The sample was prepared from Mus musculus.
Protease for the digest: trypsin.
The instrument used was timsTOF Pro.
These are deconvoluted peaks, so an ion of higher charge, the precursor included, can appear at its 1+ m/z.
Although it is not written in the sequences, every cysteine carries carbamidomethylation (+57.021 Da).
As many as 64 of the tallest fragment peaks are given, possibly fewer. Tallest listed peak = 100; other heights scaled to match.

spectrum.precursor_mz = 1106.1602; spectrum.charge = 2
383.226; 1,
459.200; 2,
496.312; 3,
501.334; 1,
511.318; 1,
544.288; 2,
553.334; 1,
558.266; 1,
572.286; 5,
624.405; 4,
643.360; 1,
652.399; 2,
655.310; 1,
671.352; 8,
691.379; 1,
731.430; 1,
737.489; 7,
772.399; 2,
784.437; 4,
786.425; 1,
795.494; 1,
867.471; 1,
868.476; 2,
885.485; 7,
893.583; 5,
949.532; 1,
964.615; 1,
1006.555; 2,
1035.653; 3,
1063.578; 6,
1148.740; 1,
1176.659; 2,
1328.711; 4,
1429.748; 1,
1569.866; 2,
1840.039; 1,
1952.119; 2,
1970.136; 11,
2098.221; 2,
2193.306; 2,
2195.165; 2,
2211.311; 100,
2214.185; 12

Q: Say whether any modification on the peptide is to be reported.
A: No reportable modification.

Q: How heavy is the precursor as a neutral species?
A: 2210.306 Da, from (m/z − 1.00728) × 2.

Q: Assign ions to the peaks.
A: y4 = 501.334, y6 +TE = 731.430, y8 +AF = 949.532, y9 +G = 1006.555, y10 +G = 1063.578, y11 +I = 1176.659, y20 = 1970.136, y21 +K = 2098.221, b5 = 511.318, b6 +L = 624.405, b7 +I = 737.489, b9 +GV = 893.583, b10 +A = 964.615, b11 +A = 1035.653, b12 +I = 1148.740, b20 = 1952.119, parent = 2211.311, int(PTAL) = 383.226, int(PTALI) = 496.312, int(PTALIG) = 553.334

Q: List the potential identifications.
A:
1. IKPTALIGVAAIGGAFTEQILK (0.99)

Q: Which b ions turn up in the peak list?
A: b5, b6, b7, b9, b10, b11, b12 and b20.

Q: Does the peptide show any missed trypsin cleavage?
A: Zero.

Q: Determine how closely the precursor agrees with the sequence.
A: With a calculated m/z of 1106.1592, the error comes to +0.9 ppm.

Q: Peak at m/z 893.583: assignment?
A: Ion b9 is the peak at m/z 893.583: the first 9 residues (IKPTALIGV), charge 1+.